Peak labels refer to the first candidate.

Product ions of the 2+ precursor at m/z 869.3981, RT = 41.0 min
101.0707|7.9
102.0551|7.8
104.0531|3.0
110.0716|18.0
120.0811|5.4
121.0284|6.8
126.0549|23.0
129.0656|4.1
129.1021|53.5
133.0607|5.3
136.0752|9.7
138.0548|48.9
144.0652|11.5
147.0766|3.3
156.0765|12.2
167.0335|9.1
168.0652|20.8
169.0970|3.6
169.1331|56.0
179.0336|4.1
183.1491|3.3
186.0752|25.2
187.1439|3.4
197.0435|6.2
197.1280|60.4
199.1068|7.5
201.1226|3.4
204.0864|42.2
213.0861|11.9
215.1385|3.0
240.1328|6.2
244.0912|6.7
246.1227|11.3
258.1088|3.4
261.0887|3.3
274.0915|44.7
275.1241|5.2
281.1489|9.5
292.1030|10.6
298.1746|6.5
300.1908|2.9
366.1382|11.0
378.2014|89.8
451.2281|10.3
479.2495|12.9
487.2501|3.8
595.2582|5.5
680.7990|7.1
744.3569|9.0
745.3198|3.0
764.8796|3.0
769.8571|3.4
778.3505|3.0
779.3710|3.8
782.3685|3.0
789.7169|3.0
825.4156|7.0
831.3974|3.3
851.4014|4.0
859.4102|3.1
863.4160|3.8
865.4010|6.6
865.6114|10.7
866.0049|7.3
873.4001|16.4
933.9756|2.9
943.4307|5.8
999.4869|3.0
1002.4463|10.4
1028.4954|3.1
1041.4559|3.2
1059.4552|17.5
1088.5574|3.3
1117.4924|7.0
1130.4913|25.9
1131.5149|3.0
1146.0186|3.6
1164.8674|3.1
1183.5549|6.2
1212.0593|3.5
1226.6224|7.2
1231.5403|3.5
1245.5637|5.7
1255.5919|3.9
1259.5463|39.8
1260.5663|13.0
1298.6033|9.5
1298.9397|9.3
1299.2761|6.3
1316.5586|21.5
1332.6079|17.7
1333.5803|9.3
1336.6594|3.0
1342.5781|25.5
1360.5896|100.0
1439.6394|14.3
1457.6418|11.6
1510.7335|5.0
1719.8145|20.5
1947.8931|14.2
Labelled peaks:
imm(Q) 101.0707
imm(E) 102.0551
imm(Y) 136.0752
b2+ 244.0912
int EGA 258.1088
y2+ 281.1489
int TPV 298.1746
y3+ 378.2014
y4+ 479.2495
b13++ 680.7990
b7+ 744.3569
b15-H2O++ 769.8571
y8+ 865.4010
b8+ 873.4001
b9+ 1002.4463
b10-H2O+ 1041.4559
b10+ 1059.4552
b11+ 1130.4913
a12+ 1231.5403
b12+ 1259.5463
b13-H2O+ 1342.5781
b13+ 1360.5896
b14-H2O+ 1439.6394
b14+ 1457.6418
Candidates:
- DQGSRTVEEGAETPVY (99%)
Modifications: none
Formula: C72H112N20O30
Theoretical neutral mass: 1736.7853 Da
Precursor error: -2.1 ppm
Bonds covered: 9 of 15
From protein: Carbonyl reductase [NADPH] 3 (Cbr3, Q8K354)
Neutral mass: 1736.782 Da

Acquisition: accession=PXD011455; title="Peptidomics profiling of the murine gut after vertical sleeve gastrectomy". Sampled organism(s): Mus musculus. Sample conditions: extract: 80% acetonitrile supernatant, HLB solid phase extraction, reduced and alkylated peptides. Which protease was used? None; the peptides were measured undigested. The data come from Q Exactive.